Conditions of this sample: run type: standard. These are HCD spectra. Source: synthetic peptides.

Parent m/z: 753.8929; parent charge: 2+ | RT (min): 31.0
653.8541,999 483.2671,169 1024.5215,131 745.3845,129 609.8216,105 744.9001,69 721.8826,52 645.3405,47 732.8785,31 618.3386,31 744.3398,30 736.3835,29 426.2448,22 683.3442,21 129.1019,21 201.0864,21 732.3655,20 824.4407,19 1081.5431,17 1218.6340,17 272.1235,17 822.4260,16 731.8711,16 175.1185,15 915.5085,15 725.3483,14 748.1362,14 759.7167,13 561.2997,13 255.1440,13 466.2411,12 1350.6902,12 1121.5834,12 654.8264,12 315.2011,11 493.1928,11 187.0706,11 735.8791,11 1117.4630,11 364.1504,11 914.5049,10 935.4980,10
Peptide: AEAPWLRAEGPGPR 0.90
Monoisotopic mass: 1505.7739 Da | Cleavages seen: 6 of 13 | Neutral mass: 1505.771 Da | Stretches of unproven order: A1-E2, P4-R7, A8-E9, P11-P13
Annotated peaks:
653.8541,999 [y12++] 483.2671,169 [y5+] 1024.5215,131 [b9+] 745.3845,129 [p-NH3++] 609.8216,105 [y11-NH3++] 744.9001,69 [n/a] 721.8826,52 [n/a] 645.3405,47 [y12-NH3++] 732.8785,31 [n/a] 618.3386,31 [y11++] 744.3398,30 [n/a] 736.3835,29 [n/a] 426.2448,22 [y4+] 683.3442,21 [y7+] 129.1019,21 [n/a] 201.0864,21 [b2+] 732.3655,20 [n/a] 824.4407,19 [b7+] 1081.5431,17 [b10+] 1218.6340,17 [y11-NH3+] 272.1235,17 [b3+] 822.4260,16 [y8-NH3+] 731.8711,16 [n/a] 175.1185,15 [y1+] 915.5085,15 [n/a] 725.3483,14 [n/a] 748.1362,14 [n/a] 759.7167,13 [n/a] 561.2997,13 [y10-NH3++] 255.1440,13 [y2-NH3+] 466.2411,12 [y5-NH3+] 1350.6902,12 [n/a] 1121.5834,12 [y10-NH3+] 654.8264,12 [n/a] 315.2011,11 [n/a] 493.1928,11 [n/a] 187.0706,11 [internal EG] 735.8791,11 [n/a] 1117.4630,11 [n/a] 364.1504,11 [n/a] 914.5049,10 [n/a] 935.4980,10 [y9-NH3+]